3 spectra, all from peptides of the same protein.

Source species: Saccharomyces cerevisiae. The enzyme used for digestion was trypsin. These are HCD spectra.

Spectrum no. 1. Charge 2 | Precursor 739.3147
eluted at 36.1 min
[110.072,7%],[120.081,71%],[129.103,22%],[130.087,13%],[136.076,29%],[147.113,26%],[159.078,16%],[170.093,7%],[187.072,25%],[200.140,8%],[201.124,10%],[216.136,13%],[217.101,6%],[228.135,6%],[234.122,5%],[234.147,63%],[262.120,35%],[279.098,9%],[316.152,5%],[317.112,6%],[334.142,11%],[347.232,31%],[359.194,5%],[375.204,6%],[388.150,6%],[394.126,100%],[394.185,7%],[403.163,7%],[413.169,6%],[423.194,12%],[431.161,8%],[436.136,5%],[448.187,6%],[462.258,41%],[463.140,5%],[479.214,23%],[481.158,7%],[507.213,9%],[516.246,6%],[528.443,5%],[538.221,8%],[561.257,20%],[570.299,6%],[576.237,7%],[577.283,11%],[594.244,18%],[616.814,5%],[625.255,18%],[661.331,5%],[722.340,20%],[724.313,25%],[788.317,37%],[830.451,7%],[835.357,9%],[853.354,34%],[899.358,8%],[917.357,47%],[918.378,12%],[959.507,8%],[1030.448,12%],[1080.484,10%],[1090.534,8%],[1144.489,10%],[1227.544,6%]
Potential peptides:
  GEFNIEYSDM(ox)EK (0.99)
Ions assigned:
[110.072,7%] n/a,[120.081,71%] immonium F,[129.103,22%] y1-H2O,[130.087,13%] y1-NH3,[136.076,29%] immonium Y,[147.113,26%] y1,[159.078,16%] a2,[170.093,7%] n/a,[187.072,25%] b2,[200.140,8%] n/a,[201.124,10%] n/a,[216.136,13%] n/a,[217.101,6%] n/a,[228.135,6%] n/a,[234.122,5%] n/a,[234.147,63%] n/a,[262.120,35%] n/a,[279.098,9%] n/a,[316.152,5%] n/a,[317.112,6%] n/a,[334.142,11%] b3,[347.232,31%] n/a,[359.194,5%] y3-CH4SO,[375.204,6%] internal FNI,[388.150,6%] n/a,[394.126,100%] n/a,[394.185,7%] n/a,[403.163,7%] n/a,[413.169,6%] n/a,[423.194,12%] y3,[431.161,8%] b4-NH3,[436.136,5%] n/a,[448.187,6%] b4,[462.258,41%] n/a,[463.140,5%] n/a,[479.214,23%] n/a,[481.158,7%] n/a,[507.213,9%] y8-NH3²⁺,[516.246,6%] n/a,[528.443,5%] n/a,[538.221,8%] y4,[561.257,20%] y5-CH4SO,[570.299,6%] n/a,[576.237,7%] n/a,[577.283,11%] n/a,[594.244,18%] n/a,[616.814,5%] n/a,[625.255,18%] y5,[661.331,5%] n/a,[722.340,20%] n/a,[724.313,25%] n/a,[788.317,37%] y6,[830.451,7%] n/a,[835.357,9%] b7-H2O,[853.354,34%] n/a,[899.358,8%] y7-H2O,[917.357,47%] y7,[918.378,12%] n/a,[959.507,8%] n/a,[1030.448,12%] y8,[1080.484,10%] y9-CH4SO,[1090.534,8%] n/a,[1144.489,10%] y9,[1227.544,6%] n/a

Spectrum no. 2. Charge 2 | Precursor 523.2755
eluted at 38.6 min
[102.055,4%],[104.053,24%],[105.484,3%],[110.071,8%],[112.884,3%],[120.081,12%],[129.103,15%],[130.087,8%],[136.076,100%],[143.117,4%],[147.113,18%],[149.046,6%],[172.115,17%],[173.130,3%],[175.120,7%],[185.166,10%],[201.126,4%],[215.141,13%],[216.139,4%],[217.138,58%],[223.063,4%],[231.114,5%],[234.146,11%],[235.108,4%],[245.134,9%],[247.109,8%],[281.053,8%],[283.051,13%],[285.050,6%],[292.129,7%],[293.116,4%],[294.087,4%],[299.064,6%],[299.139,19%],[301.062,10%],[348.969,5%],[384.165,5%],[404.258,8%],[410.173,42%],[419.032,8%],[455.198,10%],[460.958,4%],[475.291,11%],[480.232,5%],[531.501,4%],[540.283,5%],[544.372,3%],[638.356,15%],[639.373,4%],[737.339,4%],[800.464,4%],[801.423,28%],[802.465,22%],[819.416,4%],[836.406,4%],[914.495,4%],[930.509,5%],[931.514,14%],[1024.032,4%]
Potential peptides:
  MLYYAGISK (0.99)
Ions assigned:
[102.055,4%] n/a,[104.053,24%] immonium M,[105.484,3%] n/a,[110.071,8%] n/a,[112.884,3%] n/a,[120.081,12%] n/a,[129.103,15%] y1-H2O,[130.087,8%] y1-NH3,[136.076,100%] immonium Y,[143.117,4%] n/a,[147.113,18%] y1,[149.046,6%] n/a,[172.115,17%] n/a,[173.130,3%] internal IS-CO,[175.120,7%] n/a,[185.166,10%] n/a,[201.126,4%] internal IS,[215.141,13%] n/a,[216.139,4%] y2-H2O,[217.138,58%] a2,[223.063,4%] n/a,[231.114,5%] n/a,[234.146,11%] y2,[235.108,4%] internal YA,[245.134,9%] b2,[247.109,8%] n/a,[281.053,8%] n/a,[283.051,13%] n/a,[285.050,6%] n/a,[292.129,7%] internal YAG,[293.116,4%] n/a,[294.087,4%] n/a,[299.064,6%] n/a,[299.139,19%] n/a,[301.062,10%] n/a,[348.969,5%] n/a,[384.165,5%] n/a,[404.258,8%] y4,[410.173,42%] n/a,[419.032,8%] n/a,[455.198,10%] internal YYAG,[460.958,4%] n/a,[475.291,11%] y5,[480.232,5%] n/a,[531.501,4%] n/a,[540.283,5%] n/a,[544.372,3%] n/a,[638.356,15%] y6,[639.373,4%] n/a,[737.339,4%] n/a,[800.464,4%] n/a,[801.423,28%] y7,[802.465,22%] n/a,[819.416,4%] n/a,[836.406,4%] n/a,[914.495,4%] y8,[930.509,5%] n/a,[931.514,14%] n/a,[1024.032,4%] n/a

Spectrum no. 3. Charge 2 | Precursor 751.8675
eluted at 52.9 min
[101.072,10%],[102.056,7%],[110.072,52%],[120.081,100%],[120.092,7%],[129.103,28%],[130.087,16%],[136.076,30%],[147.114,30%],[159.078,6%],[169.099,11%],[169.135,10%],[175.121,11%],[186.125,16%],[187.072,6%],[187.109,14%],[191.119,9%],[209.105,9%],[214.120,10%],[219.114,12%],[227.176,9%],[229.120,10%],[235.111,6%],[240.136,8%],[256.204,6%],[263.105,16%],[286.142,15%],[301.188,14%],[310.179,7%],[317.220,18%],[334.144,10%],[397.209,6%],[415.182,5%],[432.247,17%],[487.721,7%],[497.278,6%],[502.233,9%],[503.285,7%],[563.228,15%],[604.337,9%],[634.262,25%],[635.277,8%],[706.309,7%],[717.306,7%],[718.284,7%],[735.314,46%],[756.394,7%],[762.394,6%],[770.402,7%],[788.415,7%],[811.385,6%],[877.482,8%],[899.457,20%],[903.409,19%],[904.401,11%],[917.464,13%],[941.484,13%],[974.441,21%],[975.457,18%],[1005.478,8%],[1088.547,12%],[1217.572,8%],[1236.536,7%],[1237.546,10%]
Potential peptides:
  ADVEFGQLM(ox)VSYK (0.99)
Ions assigned:
[101.072,10%] immonium Q,[102.056,7%] immonium E,[110.072,52%] n/a,[120.081,100%] immonium F,[120.092,7%] n/a,[129.103,28%] y1-H2O,[130.087,16%] y1-NH3,[136.076,30%] immonium Y,[147.114,30%] y1,[159.078,6%] a2,[169.099,11%] n/a,[169.135,10%] n/a,[175.121,11%] n/a,[186.125,16%] n/a,[187.072,6%] b2,[187.109,14%] n/a,[191.119,9%] n/a,[209.105,9%] n/a,[214.120,10%] n/a,[219.114,12%] n/a,[227.176,9%] n/a,[229.120,10%] n/a,[235.111,6%] n/a,[240.136,8%] n/a,[256.204,6%] n/a,[263.105,16%] n/a,[286.142,15%] b3,[301.188,14%] n/a,[310.179,7%] y2,[317.220,18%] n/a,[334.144,10%] internal M(ox)VS,[397.209,6%] y3,[415.182,5%] b4,[432.247,17%] n/a,[487.721,7%] n/a,[497.278,6%] n/a,[502.233,9%] n/a,[503.285,7%] n/a,[563.228,15%] n/a,[604.337,9%] n/a,[634.262,25%] n/a,[635.277,8%] n/a,[706.309,7%] n/a,[717.306,7%] n/a,[718.284,7%] n/a,[735.314,46%] n/a,[756.394,7%] y6,[762.394,6%] n/a,[770.402,7%] n/a,[788.415,7%] n/a,[811.385,6%] n/a,[877.482,8%] y8-CH4SO,[899.457,20%] n/a,[903.409,19%] n/a,[904.401,11%] n/a,[917.464,13%] n/a,[941.484,13%] y8,[974.441,21%] n/a,[975.457,18%] n/a,[1005.478,8%] n/a,[1088.547,12%] y9,[1217.572,8%] y10,[1236.536,7%] n/a,[1237.546,10%] n/a

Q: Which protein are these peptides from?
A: Ribosome-releasing factor 2, mitochondrial (MEF2, P39677).

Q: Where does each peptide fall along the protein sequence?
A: MLYYAGISK (61-69), ADVEFGQLMVSYK (537-549), GEFNIEYSDMEK (795-806).

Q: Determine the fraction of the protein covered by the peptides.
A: 34 of 819 residues (4%).